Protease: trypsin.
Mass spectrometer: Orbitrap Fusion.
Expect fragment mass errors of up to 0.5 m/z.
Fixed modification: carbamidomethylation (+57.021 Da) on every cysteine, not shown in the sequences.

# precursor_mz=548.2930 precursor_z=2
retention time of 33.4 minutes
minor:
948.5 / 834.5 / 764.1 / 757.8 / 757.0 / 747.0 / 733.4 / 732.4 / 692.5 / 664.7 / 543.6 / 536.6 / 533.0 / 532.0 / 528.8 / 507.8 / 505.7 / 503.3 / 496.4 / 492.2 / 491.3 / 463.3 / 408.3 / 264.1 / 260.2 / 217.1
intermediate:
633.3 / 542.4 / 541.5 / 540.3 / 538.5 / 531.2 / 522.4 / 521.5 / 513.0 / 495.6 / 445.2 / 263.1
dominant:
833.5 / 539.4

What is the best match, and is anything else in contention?
FDTVMEILK, 99%

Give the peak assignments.
260.2 -> y2, 263.1 -> b2, 445.2 -> b4-H2O, 463.3 -> b4, 539.4 -> precursor-H2O(2+), 633.3 -> y5, 732.4 -> y6, 733.4 -> y6 iso1, 833.5 -> y7, 834.5 -> y7 iso1, 948.5 -> y8

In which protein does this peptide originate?
FtsQ-type POTRA domain-containing protein (PTZ04_06625, A0ABT5UPM6), residues 176 to 184; the same sequence is also encoded elsewhere (other genes: 2).

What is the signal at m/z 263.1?
That's b2 at m/z 263.1, in other words the first 2 residues (FD), charge 1+.